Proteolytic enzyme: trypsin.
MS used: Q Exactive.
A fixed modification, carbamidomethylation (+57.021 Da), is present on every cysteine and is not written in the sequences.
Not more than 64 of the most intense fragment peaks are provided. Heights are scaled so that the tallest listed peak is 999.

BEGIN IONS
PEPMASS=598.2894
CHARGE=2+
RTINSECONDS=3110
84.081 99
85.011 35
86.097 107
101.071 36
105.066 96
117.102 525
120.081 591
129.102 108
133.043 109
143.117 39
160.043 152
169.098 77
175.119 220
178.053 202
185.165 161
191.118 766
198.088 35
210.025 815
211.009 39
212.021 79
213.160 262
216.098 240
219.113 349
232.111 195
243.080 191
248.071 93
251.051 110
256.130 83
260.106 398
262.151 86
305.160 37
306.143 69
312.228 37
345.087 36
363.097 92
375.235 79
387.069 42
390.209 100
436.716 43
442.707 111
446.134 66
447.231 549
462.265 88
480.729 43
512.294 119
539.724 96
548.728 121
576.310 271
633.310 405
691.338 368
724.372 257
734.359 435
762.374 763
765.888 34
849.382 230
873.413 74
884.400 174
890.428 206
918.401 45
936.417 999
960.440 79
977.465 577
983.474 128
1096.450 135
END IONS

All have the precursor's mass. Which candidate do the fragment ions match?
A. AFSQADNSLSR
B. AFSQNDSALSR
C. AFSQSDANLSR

The answer is A.

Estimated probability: 99%
Matched peaks:
- y1, 175.119
- y2, 262.151
- y3, 375.235
- y4, 462.265
- y5, 576.310
- y6, 691.338
- y7, 762.374
- y8, 890.428
- y9, 977.465
- b2, 219.113
- b3, 306.143
- y8-NH3, 873.413
- y8-H2O(2+), 436.716
- y9-NH3, 960.440
- a2, 191.118
- imm L/I, 86.097
- imm Q, 101.071
- imm F, 120.081
Another precursor seems to contribute: VCSDTWGGSAR (2+, m/z 598.26): b2 260.106, y4 390.209, y5 447.231, y6 633.310, y7 734.359, y8 849.382, y9 936.417, y10 1096.450